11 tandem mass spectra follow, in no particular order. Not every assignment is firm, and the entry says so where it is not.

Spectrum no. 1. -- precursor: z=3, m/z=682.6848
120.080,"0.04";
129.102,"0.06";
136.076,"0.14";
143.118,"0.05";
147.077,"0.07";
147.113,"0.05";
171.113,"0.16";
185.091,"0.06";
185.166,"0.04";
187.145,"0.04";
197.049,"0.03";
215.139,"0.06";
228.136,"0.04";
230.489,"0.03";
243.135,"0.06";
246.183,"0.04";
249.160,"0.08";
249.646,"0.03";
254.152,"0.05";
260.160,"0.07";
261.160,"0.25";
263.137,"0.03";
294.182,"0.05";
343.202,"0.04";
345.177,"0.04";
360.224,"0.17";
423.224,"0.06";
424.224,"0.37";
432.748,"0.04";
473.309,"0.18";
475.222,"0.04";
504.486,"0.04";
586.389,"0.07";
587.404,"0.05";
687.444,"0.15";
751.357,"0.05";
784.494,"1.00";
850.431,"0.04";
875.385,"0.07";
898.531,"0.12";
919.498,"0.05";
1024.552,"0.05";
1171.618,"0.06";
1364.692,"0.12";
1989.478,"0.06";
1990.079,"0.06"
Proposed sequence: VATTLEMEGSENPTLLNVK (confidence 99%)
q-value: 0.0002
Peak annotations:
784.494,y7
473.309,y4
360.224,y3
171.113,b2
687.444,y6
898.531,y8
586.389,y5
1171.618,y11
129.102,y1-H2O
215.139,int. TL
243.135,int. LE
147.113,y1
143.118,a2
254.152,b3-H2O
187.145,int. TL-CO
475.222,int. TLEM
343.202,y3-NH3
246.183,y2
228.136,int. LN

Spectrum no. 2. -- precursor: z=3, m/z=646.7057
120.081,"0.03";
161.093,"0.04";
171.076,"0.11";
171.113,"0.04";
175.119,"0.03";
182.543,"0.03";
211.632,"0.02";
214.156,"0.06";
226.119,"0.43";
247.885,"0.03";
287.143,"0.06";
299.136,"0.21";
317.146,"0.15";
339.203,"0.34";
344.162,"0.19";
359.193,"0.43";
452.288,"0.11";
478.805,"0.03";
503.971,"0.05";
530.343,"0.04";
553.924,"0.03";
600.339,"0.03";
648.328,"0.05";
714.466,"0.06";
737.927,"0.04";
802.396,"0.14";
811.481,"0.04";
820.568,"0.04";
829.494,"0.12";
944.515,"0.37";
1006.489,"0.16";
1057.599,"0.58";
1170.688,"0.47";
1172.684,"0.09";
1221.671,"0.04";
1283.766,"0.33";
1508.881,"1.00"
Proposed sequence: STQIPQIILDDAIINKR (confidence 99%)
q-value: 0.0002
Source protein: RNA helicase (LOC113493060, A0A7E5VED3)
Organism: Trichoplusia ni
Peak annotations:
1508.881,y13
1057.599,y9
1170.688,y10
226.119,int. PQ
944.515,y8
339.203,int. QIP
1283.766,y11
299.136,b3-H2O
317.146,b3
829.494,y7
452.288,int. IPQI
171.076,b2-H2O
714.466,y6
811.481,y14++
161.093,a2
530.343,y4
175.119,y1

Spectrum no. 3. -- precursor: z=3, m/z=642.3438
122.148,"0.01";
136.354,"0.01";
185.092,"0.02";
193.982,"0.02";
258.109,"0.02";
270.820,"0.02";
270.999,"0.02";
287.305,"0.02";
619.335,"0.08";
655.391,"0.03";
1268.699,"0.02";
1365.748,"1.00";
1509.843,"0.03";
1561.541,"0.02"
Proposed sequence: TELESPEVRM[+15.9949]ALPLPAR (confidence 60%)
Peak annotations:
1365.748,y12
1268.699,y11
185.092,int. SP

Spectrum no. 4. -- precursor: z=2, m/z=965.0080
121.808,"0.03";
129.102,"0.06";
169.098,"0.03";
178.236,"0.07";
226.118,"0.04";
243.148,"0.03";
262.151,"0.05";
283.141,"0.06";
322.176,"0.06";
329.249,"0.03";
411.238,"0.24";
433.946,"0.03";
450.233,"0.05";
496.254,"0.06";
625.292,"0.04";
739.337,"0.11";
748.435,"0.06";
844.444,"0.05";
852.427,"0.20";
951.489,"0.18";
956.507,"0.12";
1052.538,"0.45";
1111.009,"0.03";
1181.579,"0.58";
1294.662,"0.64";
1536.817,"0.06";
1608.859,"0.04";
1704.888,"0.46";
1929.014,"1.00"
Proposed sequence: [-17.0265]-QLPAGGKLETVLNEYASR (confidence 99%)
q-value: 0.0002
Source protein: Protein transport protein Sec31A isoform X1 (LOC113497802, A0A7E5VYH3)
Organism: Trichoplusia ni
Peak annotations:
1929.014,parent
1294.662,y11
1181.579,y10
1704.888,y16
1052.538,y9
411.238,int. PAGGK
852.427,y7
951.489,y8
739.337,y6
496.254,y4
322.176,b3
748.435,b8
1536.817,y14
283.141,int. PAGG
450.233,b5
262.151,y2
844.444,y16-NH3++
625.292,y5
226.118,int. PAG
169.098,int. PA

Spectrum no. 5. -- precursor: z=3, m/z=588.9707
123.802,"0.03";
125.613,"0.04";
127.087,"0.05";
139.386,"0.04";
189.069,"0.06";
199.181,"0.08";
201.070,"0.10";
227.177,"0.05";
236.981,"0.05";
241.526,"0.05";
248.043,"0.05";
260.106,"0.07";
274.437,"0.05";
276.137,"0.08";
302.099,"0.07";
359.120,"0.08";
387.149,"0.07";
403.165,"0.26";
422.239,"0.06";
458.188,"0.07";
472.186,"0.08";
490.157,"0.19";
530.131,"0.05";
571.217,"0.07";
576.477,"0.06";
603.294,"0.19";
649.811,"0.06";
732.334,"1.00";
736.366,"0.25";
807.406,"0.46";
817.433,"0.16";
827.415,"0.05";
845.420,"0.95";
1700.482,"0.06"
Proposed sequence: RTMVDELLADAQFQK (confidence 90%)
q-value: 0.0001
Source protein: Deoxynucleotidyltransferase terminal-interacting protein 2 (LOC113494537, A0A7E5VK73)
Organism: Trichoplusia ni
Peak annotations:
732.334,b6
845.420,b7
807.406,y7
736.366,y6
603.294,b5
199.181,int. LL-CO
276.137,int. QF
422.239,y3
827.415,b7-H2O
227.177,int. LL

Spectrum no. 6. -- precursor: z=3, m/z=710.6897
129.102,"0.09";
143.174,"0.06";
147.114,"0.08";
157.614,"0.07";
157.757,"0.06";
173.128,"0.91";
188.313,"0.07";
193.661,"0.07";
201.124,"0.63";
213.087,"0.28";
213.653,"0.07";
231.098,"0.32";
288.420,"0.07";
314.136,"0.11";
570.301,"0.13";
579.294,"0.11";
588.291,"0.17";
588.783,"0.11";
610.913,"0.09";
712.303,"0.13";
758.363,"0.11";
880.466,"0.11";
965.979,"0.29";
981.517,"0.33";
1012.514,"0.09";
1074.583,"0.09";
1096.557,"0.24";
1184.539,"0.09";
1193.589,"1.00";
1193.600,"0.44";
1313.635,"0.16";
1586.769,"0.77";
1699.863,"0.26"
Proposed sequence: TVTEIATTSDVHDDQLEKK (confidence 90%)
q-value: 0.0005
Source protein: Nesprin-1-like isoform X1 (LOC113497210, A0A7E5VVT2)
Organism: Trichoplusia ni
Peak annotations:
173.128,a2
1586.769,y14
201.124,b2
1699.863,y15
1313.635,y11
758.363,y13++
129.102,y1-H2O
1012.514,y8
147.114,y1

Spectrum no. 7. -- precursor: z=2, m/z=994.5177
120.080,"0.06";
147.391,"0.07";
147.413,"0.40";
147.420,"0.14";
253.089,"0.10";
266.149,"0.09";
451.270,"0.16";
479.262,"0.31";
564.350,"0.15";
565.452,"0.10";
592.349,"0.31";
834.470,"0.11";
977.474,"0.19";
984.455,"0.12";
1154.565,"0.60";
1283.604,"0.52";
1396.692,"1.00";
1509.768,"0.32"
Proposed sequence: LIDHLLEGLSSSTSSSVSR (confidence 90%)
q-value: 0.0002
Peak annotations:
1396.692,y14
1154.565,y12
1283.604,y13
1509.768,y15
479.262,b4
592.349,b5
564.350,a5
984.455,y10
834.470,b7

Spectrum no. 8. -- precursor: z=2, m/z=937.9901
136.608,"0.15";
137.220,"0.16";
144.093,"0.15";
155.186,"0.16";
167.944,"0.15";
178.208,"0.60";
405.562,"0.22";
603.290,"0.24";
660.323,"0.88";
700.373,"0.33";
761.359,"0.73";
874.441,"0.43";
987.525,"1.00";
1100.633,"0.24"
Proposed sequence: LGMDGTSLLLLTGPNMGGK (confidence 90%)
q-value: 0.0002
Source protein: DNA mismatch repair protein (LOC113499169, A0A7E5W519)
Organism: Trichoplusia ni
Peak annotations:
987.525,y10
761.359,y8
874.441,y9
603.290,y6

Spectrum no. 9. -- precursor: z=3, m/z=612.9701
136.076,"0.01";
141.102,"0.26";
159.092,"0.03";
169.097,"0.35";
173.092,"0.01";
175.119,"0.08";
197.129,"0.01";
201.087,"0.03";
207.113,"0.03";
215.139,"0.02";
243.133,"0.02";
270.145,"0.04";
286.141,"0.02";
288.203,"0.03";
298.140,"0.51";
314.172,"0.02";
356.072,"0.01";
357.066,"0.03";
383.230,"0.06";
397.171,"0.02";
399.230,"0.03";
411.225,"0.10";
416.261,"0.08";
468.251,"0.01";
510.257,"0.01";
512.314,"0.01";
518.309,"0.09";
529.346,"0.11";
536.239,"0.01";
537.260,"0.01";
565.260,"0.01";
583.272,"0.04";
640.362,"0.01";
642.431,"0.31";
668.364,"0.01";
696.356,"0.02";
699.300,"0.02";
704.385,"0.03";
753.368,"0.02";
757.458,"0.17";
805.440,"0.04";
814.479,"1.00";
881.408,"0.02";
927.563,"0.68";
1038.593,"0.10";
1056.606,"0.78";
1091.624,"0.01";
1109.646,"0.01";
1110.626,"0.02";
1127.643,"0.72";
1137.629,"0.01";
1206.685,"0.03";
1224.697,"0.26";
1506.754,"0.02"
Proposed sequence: SFPPPDEYVTWPVFR (confidence 90%)
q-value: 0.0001
Peak annotations:
518.309,y4
175.119,y1
805.440,y6
159.092,imm(W)
207.113,a2
704.385,y5
753.368,y12++
136.076,imm(Y)

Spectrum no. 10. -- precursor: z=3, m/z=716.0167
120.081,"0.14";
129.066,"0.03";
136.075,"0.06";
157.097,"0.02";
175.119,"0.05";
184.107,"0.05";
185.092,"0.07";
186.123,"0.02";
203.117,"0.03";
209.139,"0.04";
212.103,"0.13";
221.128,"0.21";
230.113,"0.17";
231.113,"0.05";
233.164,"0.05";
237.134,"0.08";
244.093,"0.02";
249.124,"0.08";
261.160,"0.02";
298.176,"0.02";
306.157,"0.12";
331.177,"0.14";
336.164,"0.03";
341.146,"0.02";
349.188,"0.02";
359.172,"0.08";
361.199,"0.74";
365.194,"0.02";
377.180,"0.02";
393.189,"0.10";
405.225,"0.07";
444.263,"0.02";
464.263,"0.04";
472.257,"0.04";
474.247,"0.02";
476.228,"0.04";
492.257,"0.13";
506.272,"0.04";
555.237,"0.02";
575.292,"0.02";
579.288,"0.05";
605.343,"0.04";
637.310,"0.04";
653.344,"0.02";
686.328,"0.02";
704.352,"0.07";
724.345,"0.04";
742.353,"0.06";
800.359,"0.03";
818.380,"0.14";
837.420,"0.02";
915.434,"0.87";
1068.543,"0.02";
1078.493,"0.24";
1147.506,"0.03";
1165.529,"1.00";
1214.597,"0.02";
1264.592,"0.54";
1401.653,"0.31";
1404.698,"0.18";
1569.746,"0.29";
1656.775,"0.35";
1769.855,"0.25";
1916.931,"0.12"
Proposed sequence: GATFLSPAHVSYPDQVDWR (confidence 99%)
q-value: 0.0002
Source protein: Cathepsin L-like (LOC113506377, A0A7E5WWZ6)
Organism: Trichoplusia ni
Peak annotations:
1165.529,y9
915.434,y7
361.199,y2
1264.592,y10
1656.775,y14
1401.653,y11
1569.746,y13
1769.855,y15
1078.493,y8
221.128,int. TF-CO
230.113,b3
818.380,y6
120.081,imm(F)
212.103,b3-H2O
492.257,int. PAHVS
1916.931,y16
306.157,int. PAH
393.189,int. SPAH
359.172,b4-H2O
249.124,int. TF
237.134,int. HV
185.092,int. SP
405.225,int. PAHV
136.075,imm(Y)
175.119,y1
231.113,int. TF-H2O
233.164,int. FL-CO
476.228,y3
209.139,int. HV-CO
472.257,b5-H2O
800.359,y6-H2O
129.066,b2
1147.506,y9-H2O
377.180,b4
157.097,int. SP-CO
575.292,y4
244.093,int. DQ
341.146,int. PDQ
261.160,int. FL
686.328,y5-NH3
298.176,int. LSP
555.237,int. PDQVD
349.188,a4
1068.543,b11

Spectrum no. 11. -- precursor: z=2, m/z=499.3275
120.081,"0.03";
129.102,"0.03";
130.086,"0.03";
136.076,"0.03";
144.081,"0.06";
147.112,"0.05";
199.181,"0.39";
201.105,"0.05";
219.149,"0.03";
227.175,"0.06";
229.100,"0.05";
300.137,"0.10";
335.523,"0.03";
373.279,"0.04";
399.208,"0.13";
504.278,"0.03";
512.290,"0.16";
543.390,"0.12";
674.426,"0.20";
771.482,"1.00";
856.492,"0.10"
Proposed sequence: LLPMAVLIK (confidence 99%)
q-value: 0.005
Source protein: Speckle targeted PIP5K1A-regulated poly(A) polymerase-like (LOC113496117, A0A7E5VRX5)
Organism: Trichoplusia ni
Peak annotations:
771.482,y7
199.181,a2
674.426,y6
512.290,int. PMAVL
399.208,int. PMAV
543.390,y5
300.137,int. PMA
227.175,b2
147.112,y1
229.100,int. PM
201.105,int. PM-CO
373.279,y3
130.086,y1-NH3
129.102,y1-H2O

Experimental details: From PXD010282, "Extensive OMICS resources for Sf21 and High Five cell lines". The study covers Spodoptera frugiperda and Trichoplusia ni. The protease used was trypsin. The software merged each recognised isotope cluster into one peak at charge 1.